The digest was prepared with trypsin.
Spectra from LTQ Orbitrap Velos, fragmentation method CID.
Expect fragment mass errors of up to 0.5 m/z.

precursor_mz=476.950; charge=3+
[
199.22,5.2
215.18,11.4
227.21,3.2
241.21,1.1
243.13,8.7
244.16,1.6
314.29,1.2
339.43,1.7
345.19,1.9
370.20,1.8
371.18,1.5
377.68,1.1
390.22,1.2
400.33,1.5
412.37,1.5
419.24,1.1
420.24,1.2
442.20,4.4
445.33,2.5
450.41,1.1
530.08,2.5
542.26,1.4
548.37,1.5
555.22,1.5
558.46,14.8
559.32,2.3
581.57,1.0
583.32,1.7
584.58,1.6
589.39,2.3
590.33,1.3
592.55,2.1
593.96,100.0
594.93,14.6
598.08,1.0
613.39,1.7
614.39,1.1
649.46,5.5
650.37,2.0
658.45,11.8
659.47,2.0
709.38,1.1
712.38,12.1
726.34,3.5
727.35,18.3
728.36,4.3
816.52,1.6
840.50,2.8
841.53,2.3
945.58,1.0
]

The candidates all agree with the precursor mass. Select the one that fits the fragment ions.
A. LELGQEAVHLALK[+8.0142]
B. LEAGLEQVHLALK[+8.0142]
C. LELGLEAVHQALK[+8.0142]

Best fit: B
Counting the matched b and y ions gives 8 for A, 15 for B and 6 for C.

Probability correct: 99%
Fragment annotation: 215.18 is a2, 243.13 is b2, 530.08 is y9++, 558.46 is y10++, 589.39 is y5, 593.96 is y11++, 649.46 is y12-H2O++, 658.45 is y12++, 840.50 is b8